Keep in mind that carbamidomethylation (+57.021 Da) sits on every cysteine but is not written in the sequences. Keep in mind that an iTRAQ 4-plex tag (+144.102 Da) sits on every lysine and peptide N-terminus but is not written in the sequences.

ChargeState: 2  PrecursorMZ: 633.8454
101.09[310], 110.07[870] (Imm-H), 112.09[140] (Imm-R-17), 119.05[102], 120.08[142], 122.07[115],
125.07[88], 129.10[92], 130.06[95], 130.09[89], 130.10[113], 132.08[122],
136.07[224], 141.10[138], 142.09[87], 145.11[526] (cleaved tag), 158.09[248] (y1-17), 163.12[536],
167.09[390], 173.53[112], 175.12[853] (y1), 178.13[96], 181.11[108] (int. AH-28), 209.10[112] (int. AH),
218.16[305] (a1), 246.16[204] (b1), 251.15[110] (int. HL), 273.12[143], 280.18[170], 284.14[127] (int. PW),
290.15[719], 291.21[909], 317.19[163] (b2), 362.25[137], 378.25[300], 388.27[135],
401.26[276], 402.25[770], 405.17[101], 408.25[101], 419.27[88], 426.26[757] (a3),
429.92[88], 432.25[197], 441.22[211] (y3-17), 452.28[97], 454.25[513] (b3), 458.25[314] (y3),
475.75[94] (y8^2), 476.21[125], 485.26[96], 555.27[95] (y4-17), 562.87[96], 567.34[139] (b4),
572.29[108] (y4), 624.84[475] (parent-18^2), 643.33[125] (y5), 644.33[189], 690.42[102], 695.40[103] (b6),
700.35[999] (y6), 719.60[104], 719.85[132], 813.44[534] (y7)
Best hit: TAHLGANPWR [0.99]
Modifications: only the fixed ones; Calculated mass: 1265.6751 Da; Cleavages seen: 8 of 9; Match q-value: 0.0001; Taxon: Homo sapiens; Precursor neutral mass: 1265.676 Da

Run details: Sample source (organism): Homo sapiens. Experimental condition: material: brain vessel tissue; groups in itraq mix: control and three intracranial aneurysm subgroups (pooled). Proteins were digested with trypsin. Fragmentation: HCD; instrument: LTQ Orbitrap.